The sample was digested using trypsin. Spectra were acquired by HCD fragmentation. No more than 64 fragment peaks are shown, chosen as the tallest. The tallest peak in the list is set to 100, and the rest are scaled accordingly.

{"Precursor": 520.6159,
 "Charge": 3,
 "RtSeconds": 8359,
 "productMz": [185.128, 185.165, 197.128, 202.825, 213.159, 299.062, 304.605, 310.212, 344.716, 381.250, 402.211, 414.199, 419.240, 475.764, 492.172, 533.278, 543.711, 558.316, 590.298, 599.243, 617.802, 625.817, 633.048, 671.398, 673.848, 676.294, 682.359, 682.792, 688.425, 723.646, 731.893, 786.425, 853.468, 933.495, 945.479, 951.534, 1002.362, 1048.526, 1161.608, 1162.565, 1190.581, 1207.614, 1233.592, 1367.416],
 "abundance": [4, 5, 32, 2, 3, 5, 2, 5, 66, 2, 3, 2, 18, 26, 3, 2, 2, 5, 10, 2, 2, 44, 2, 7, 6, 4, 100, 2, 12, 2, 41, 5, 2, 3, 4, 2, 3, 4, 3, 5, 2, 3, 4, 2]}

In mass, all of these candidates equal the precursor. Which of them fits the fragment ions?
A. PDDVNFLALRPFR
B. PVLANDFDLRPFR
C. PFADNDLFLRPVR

B
Matching the b and y ions to the spectrum gives 4 for A, 12 for B and 1 for C.

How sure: confident
Assigned peaks: 419.240 = y3 +PFR | 688.425 = y5 +LR | 344.716 = y5++ | 475.764 = y7++ +FD | 533.278 = y8++ +D | 590.298 = y9++ +N | 625.817 = y10++ +A | 682.359 = y11++ +L | 731.893 = y12++ +V | 197.128 = b2 +PV | 310.212 = b3 +L | 381.250 = b4 +A | 402.211 = y3-NH3 | 558.316 = y4-NH3 | 671.398 = y5-NH3 | 786.425 = y6-NH3 | 933.495 = y7-NH3 | 1048.526 = y8-NH3 | 1162.565 = y9-NH3 | 1233.592 = y10-NH3 | 673.848 = y11-NH3++ | 185.128 = internal LA | 185.165 = internal VL-CO | 213.159 = internal VL | 414.199 = internal LAND | 492.172 = internal NDFD